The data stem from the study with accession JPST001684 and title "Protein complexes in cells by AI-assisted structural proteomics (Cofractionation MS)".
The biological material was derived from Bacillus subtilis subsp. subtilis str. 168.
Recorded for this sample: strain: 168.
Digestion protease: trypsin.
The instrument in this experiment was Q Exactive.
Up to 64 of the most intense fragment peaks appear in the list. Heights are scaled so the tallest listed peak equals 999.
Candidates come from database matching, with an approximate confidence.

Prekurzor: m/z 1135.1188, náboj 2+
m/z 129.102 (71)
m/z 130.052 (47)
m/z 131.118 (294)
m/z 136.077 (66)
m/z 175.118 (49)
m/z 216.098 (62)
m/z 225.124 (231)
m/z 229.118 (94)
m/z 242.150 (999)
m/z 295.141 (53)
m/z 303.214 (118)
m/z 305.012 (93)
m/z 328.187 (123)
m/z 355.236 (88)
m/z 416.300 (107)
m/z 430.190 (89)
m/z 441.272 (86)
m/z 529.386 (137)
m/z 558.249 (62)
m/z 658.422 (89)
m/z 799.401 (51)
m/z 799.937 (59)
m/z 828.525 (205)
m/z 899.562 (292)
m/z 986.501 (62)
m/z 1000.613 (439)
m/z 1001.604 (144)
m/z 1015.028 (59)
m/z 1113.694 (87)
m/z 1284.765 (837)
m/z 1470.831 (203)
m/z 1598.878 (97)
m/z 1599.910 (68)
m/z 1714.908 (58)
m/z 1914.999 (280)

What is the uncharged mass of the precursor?
It is 2268.223 Da, since (m/z − 1.00728) × 2 gives that value.

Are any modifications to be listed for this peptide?
No modification to report.

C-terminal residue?
Residue: lysine (K).

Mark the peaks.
{"242.150": "b2+", "1284.765": "y12+", "1000.613": "y9+", "899.562": "y8+", "1914.999": "y18+", "225.124": "b2-NH3+", "828.525": "y7+", "1470.831": "y13+", "529.386": "y4+", "303.214": "y2+", "416.300": "y3+", "1598.878": "y14+", "658.422": "y5+", "355.236": "b3+", "1113.694": "y10+", "129.102": "y1-H2O+", "799.401": "b8+"}

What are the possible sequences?
LQIGGSDQWGNITAGLELIRK
Reliability: very high
Runners-up: -

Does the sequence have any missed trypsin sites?
The sequence shows 1: after R20.

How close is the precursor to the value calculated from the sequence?
Theoretical m/z = 1135.1186, thus error = +0.2 ppm.

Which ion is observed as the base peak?
The ion observed at m/z 242.150 is b2+. It represents the first 2 residues (LQ), charge 1+.